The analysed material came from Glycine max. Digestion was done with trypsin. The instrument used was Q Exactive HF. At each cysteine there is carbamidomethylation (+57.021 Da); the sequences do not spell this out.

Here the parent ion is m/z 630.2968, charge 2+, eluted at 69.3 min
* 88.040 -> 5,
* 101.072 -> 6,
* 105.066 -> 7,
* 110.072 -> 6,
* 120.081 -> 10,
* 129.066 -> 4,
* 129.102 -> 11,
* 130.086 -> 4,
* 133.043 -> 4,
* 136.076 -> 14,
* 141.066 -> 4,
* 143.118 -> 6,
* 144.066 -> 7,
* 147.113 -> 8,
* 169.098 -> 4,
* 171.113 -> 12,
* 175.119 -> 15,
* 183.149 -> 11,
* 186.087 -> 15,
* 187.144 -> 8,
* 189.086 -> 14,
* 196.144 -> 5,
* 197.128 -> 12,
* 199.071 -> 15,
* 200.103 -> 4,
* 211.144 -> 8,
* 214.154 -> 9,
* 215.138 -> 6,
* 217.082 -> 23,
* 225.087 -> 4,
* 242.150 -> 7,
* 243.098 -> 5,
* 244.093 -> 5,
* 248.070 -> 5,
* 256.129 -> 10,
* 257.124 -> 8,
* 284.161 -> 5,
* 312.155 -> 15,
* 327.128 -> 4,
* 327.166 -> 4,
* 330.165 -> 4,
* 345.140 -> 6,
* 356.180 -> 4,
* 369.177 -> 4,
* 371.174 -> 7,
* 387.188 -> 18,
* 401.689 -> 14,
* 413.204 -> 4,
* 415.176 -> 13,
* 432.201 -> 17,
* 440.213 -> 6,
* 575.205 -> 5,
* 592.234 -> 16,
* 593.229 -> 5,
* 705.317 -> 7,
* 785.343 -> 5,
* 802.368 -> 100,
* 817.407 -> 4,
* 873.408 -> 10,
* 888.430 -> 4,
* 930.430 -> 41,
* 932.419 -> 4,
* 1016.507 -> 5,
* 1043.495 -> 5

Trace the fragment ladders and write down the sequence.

The neutral mass is 1258.579 Da for the 2+ precursor at m/z 630.2968.

y series from the C-terminal end, starting value H2O + H+ (19.018):
y1 175.119: +156.101 = R
y3 432.201: +257.082 = a gap that could be C(+57.02) + P, or E + Q
y4 592.234: +160.033 = C(+57.02)
y5 705.317: +113.083 = L/I
y6 802.368: +97.051 = P
y7 873.408: +71.040 = A
y8 930.430: +57.022 = G
The whole peptide (MH+) lies 329.16 above the last y ion, matching a stretch that the mass alone does not identify

b series, N-terminal residue first, counted from a proton (1.007):
b2 217.082: +216.075 = a gap that could be D + T, or E + S
b3 330.165: +113.083 = L/I
b4 387.188: +57.023 = G

Sequence with mass gaps: <216.075>LGAPLC<257.082>R. I and L are not distinguished.

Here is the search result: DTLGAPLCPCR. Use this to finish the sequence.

216.075: DT, 216.075 by calculation
257.082: PC(+57.02), 257.083 by calculation
Whole peptide: calculated 1258.580 Da, measured 1258.579.

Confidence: near certain
Ion assignments:
- 802.368: y6+
- 930.430: y8+
- 217.082: b2+
- 387.188: b4+
- 432.201: y3+
- 592.234: y4+
- 312.155: b3-H2O+
- 175.119: y1+
- 199.071: b2-H2O+
- 189.086: a2+
- 401.689: y6++
- 415.176: y3-NH3+
- 171.113: internal LG
- 197.128: internal TL-H2O
- 183.149: internal PL-CO
- 873.408: y7+
- 211.144: internal PL
- 187.144: internal TL-CO
- 705.317: y5+
- 371.174: internal PLC
- 242.150: internal LGA
- 215.138: internal TL
- 101.072: internal GA-CO
- 143.118: internal LG-CO
- 440.213: b5-H2O+
- 785.343: y6-NH3+
- 575.205: y4-NH3+
- 88.040: a1+
- 369.177: b4-H2O+
- 129.066: internal GA
- 169.098: internal AP
- 133.043: Imm-C(cam)
- 330.165: b3+